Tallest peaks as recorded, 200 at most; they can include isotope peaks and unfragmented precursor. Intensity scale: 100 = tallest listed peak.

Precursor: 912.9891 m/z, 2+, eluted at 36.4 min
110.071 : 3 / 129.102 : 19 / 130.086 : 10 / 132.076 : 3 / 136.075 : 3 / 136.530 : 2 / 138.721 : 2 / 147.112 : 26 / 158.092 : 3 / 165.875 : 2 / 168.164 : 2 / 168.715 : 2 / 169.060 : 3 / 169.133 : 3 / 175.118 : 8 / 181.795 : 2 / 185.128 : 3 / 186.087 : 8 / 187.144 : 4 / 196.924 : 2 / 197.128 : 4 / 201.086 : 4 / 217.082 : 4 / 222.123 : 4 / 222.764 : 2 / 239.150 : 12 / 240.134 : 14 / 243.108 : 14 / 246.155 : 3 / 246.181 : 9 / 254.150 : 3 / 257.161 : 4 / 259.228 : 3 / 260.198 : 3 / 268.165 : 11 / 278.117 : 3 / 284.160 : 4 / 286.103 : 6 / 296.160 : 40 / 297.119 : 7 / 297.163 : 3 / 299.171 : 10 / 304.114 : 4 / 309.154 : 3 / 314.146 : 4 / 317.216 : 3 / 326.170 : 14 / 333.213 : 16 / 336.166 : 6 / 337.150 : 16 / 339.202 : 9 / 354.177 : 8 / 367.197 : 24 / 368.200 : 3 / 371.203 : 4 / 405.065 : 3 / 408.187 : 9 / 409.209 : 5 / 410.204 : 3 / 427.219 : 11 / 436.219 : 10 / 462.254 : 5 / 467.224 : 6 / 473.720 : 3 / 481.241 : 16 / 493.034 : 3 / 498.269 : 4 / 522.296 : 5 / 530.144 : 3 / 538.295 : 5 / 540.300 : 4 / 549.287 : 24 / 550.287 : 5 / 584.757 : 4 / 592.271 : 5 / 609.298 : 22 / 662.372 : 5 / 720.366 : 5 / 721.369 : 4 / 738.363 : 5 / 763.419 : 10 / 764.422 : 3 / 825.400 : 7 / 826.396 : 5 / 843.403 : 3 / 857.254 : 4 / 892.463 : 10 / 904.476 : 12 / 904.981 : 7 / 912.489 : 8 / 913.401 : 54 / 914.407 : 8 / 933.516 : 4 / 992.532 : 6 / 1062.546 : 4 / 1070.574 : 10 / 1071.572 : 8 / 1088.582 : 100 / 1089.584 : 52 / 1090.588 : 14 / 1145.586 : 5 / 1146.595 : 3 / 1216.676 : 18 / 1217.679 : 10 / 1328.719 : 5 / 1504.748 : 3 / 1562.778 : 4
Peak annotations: y1-18 (129.102) | y1-17 (130.086) | y1 (147.112) | internal AN-28 (158.092) | internal PV-28 (169.133) | internal AL (185.128) | internal AN (186.087) | internal PV (197.128) | internal SE (217.082) | internal NQ (243.108) | y2 (246.181) | internal QK (257.161) | a3 (268.165) | internal SES-18 (286.103) | b3 (296.160) | b3 13C (297.163) | internal LAN (299.171) | internal SES (304.114) | internal ANQ (314.146) | internal PVE (326.170) | y3 (333.213) | a4 (339.202) | b4 (367.197) | b4 13C (368.200) | internal NQK (371.203) | b8-17(2+) (409.209) | internal PVET (427.219) | y4 (462.254) | b5 (481.241) | internal PVETI (540.300) | y5 (549.287) | y5 13C (550.287) | b6-17 (592.271) | b6 (609.298) | y6 (662.372) | b7-17 (720.366) | b7-17 13C (721.369) | y7 (763.419) | y7 13C (764.422) | y8 (892.463) | precursor-17(2+) (904.476) | precursor-17(2+) 13C (904.981) | b9 (933.516) | y10-18 (1070.574) | y10-18 13C (1071.572) | y10 (1088.582) | y10 13C (1089.584) | y10 13C2 (1090.588) | b11-18 (1145.586) | b11-18 13C (1146.595) | y11 (1216.676) | y11 13C (1217.679) | b15-17 (1562.778)
Possible peptides:
1. [Glu->pyro-Glu]-EALANQKPVETISESVK (0.75)
Observed mass: 1823.964 Da

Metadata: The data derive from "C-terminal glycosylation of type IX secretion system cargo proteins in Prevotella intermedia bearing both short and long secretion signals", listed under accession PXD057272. Sample origin: Prevotella intermedia ATCC 25611 = DSM 20706. Experimental condition: strain: ATCC 25611; medium: brain-heart infusion and tryptic soy broth with hemin, vitamin K and cysteine; time: 24 h growth. Protein cleavage by trypsin. Instrument = Orbitrap Fusion Lumos.